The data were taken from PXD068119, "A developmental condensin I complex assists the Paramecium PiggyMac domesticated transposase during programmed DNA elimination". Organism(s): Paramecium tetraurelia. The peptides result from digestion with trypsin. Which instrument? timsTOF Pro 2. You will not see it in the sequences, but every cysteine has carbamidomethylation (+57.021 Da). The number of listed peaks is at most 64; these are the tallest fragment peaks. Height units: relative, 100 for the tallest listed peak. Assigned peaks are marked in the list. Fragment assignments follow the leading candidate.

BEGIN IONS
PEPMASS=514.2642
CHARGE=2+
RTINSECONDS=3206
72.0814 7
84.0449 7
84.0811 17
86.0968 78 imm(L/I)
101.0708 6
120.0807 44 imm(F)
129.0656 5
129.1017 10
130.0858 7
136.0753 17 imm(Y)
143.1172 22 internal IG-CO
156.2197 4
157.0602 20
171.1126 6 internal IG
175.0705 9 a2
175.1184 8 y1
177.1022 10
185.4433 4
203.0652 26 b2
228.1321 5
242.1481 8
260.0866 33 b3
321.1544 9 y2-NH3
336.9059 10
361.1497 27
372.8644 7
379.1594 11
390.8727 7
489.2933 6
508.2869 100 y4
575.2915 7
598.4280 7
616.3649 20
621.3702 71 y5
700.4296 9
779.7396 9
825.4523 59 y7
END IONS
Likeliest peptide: SDGFIGLYR (99%)
Modified residues: none | Precursor mass error: +0.4 ppm | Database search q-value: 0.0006 | Neutral mass: 1026.514 Da | Order not shown by the fragments: S1-D2, G6-Y8